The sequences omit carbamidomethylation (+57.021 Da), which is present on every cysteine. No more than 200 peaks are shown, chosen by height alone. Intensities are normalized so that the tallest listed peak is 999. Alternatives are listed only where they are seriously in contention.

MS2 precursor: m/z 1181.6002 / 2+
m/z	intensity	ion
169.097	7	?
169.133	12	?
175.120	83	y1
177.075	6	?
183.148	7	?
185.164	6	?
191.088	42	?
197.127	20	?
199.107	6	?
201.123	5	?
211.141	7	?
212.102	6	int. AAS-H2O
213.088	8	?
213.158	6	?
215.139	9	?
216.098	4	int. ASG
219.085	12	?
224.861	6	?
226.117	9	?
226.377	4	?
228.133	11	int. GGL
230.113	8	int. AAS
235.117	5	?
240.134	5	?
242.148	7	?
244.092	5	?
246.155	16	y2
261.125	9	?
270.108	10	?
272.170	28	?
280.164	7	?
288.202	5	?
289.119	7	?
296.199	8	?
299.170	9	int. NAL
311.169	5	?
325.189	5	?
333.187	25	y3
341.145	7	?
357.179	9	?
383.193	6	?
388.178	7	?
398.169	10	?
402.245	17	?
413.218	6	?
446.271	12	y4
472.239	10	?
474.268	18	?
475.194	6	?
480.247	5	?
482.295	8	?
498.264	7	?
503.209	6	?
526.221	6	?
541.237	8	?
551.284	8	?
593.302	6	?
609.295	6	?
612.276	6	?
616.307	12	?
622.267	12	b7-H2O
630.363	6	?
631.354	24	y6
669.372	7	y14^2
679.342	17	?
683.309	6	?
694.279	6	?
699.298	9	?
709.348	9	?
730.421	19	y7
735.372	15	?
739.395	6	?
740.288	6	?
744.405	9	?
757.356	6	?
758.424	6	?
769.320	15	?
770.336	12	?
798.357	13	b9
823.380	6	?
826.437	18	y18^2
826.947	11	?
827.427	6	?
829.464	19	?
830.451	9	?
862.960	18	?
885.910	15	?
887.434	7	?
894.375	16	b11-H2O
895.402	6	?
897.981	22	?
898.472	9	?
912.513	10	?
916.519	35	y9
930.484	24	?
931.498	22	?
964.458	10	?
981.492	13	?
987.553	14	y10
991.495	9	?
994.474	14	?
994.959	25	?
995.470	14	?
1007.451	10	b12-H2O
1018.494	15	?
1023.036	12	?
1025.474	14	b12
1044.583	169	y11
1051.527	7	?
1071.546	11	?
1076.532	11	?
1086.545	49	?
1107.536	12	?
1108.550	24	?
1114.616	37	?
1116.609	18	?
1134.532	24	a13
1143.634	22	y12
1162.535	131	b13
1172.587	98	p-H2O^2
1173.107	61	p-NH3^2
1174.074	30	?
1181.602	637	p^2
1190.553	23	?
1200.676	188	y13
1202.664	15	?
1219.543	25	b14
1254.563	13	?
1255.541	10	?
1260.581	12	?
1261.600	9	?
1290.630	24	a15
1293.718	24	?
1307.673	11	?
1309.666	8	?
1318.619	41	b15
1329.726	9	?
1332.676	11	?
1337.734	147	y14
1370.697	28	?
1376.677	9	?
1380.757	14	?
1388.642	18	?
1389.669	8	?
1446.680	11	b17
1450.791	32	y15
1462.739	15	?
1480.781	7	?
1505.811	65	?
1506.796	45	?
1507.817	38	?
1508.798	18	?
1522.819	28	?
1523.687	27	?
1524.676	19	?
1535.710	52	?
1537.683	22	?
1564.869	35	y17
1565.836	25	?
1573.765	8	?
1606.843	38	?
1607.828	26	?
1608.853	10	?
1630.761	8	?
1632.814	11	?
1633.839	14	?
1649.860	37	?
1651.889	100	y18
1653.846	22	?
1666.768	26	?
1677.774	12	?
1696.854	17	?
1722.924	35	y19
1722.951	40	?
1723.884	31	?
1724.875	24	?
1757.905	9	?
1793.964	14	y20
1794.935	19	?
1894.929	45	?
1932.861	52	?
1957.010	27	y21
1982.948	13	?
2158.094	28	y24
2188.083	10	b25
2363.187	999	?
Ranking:
* FGGGSYAASGGLHGVGASVVNALSAR	0.99
Precursor mass error: +1.4 ppm
Share of listed intensity explained: 41%
Species: Streptomyces rimosus
Neutral mass: 2361.186 Da
Residues whose order the peaks leave open: F1-G2, G3-S5, S18-V19, N21-A22

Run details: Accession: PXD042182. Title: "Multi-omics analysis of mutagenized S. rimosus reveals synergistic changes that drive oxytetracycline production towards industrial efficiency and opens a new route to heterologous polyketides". organism=Streptomyces rimosus subsp. rimosus. Experimental condition: material: cells. The sample was digested using trypsin. Spectra from Q Exactive HF. Peaks come from MaxQuant's processed lists, in which most multiply charged fragments are given as 1+.